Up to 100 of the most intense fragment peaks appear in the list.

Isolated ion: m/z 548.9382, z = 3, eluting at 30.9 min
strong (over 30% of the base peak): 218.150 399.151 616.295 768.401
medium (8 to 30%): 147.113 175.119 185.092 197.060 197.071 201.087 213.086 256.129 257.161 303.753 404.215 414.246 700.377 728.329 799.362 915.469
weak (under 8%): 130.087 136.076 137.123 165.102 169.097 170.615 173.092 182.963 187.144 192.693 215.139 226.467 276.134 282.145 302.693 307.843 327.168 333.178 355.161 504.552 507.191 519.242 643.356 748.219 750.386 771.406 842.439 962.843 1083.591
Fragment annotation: y1 147.113, y2 218.150, y3 333.178, y4 404.215, y5 519.242, y6 616.295, b4 414.246, b8 768.401, b9 915.469, y1-17 130.087, b8-18 750.386, internal PA 169.097, internal PD-28 185.092, internal PD 213.086, internal PAAD 355.161, internal PDAD 399.151
Likeliest peptide: GTVRPAADFNPDADAK
Confidence: firm
Modified residues: none
Elemental formula: C70H109N21O25
Calculated mass: 1643.7903 Da
Error: +1.5 ppm
Bond coverage: 9 of 15
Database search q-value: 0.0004
Order not fixed by the main ion series: G1-R4, P5-D8

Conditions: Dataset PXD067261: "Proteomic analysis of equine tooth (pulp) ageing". The specimen is from Equus caballus. Recorded for this sample: material: dental pulp of cheek tooth; extract: guanidine hydrochloride extract. Digest: trypsin. The mass spectrometer was Q Exactive HF.